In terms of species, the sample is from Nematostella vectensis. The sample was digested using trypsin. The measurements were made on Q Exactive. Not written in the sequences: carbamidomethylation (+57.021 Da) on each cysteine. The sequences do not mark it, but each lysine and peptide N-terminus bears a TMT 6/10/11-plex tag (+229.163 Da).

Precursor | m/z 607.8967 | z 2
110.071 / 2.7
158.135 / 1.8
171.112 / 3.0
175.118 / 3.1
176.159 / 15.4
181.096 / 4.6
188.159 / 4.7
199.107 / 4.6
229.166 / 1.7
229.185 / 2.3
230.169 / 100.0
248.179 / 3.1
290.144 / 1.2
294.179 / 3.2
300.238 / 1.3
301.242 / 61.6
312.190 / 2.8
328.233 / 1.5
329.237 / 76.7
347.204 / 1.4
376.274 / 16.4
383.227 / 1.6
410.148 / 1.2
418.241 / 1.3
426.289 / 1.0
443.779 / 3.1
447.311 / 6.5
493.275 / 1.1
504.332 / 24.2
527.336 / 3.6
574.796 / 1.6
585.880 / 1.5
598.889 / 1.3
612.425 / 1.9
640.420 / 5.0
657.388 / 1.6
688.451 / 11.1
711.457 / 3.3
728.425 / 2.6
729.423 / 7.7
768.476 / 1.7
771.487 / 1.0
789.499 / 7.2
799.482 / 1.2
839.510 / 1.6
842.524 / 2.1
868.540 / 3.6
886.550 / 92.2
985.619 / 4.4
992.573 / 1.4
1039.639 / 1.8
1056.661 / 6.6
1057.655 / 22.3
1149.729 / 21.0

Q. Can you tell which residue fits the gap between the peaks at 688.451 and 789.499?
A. It works out to 101.048, which fits threonine (T) (residue mass 101.048).

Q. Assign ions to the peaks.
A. int(PT-CO) = 171.112, int(PT-H2O) = 181.096, int(PT) = 199.107, intact tag = 230.169, int(PTL-H2O) = 294.179, a1 = 301.242, int(PTL) = 312.190, b1 = 329.237, y1 = 376.274, int(PTLA) = 383.227, b2 = 426.289, y7(2+) = 443.779, y2 = 447.311, y3 = 504.332, b3 = 527.336, prec-H2O(2+) = 598.889, a4 = 612.425, b4 = 640.420, y5 = 688.451, b5 = 711.457, b6 = 768.476, y6-H2O = 771.487, y6 = 789.499, b7 = 839.510, y7-H2O = 868.540, y7 = 886.550

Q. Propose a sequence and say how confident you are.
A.
1) VPTLAGAK, very high

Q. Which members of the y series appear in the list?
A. y1, y2, y3, y5, y6 and y7.

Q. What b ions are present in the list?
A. b1, b2, b3, b4, b5, b6 and b7.